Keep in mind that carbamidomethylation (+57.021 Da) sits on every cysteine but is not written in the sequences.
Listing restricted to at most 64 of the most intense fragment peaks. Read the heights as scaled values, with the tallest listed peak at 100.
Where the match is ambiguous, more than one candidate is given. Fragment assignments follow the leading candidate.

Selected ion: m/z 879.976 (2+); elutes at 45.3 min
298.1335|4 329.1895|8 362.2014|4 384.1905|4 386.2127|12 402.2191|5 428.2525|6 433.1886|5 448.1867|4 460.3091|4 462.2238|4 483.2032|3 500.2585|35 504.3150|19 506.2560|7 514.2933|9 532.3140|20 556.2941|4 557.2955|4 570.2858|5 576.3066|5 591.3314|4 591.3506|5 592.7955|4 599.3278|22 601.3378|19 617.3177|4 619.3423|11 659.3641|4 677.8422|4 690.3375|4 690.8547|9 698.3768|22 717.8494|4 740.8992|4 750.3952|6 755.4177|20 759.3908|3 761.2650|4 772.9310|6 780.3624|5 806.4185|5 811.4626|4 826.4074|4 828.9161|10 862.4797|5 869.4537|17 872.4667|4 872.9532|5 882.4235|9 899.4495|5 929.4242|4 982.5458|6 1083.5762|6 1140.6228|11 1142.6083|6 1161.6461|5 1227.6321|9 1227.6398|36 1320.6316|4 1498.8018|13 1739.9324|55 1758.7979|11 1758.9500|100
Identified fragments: 329.1895 = y3 +PGR | 386.2127 = y4 +G | 500.2585 = y5 +N | 599.3278 = y6 +V | 755.4177 = y8 +GV | 869.4537 = y9 +N | 982.5458 = y10 +L | 1083.5762 = y11 +T | 1140.6228 = y12 +G | 1227.6398 = y13 +S | 1498.8018 = y16 +TGL | 362.2014 = b3 +FLT | 532.3140 = b5 +GL | 619.3423 = b6 +S | 690.8547 = y15-NH3++ | 740.8992 = y16-H2O++ | 514.2933 = b5-H2O | 601.3378 = b6-H2O | 759.3908 = b8-H2O | 1142.6083 = b12-H2O | 504.3150 = a5 | 591.3506 = a6 | 1758.9500 = precursor
Interpretation: FLTGLSGTLNGVVNGPGR, probability 99%
Modifications: none
Calculated mass: 1757.9424 Da
Bond coverage: 12 of 17
Source protein: M61 glycyl aminopeptidase (CCNA_02622, A0A0H3CCL1)
Position in protein: 354-371
Species: Caulobacter vibrioides
Peptide ends: one end was not made by the enzyme

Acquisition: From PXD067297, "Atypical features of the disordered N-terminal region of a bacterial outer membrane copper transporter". Species: Caulobacter vibrioides NA1000. Experimental condition: strain: NA1000; medium: PYE. Protease: trypsin. The instrument used was timsTOF Pro.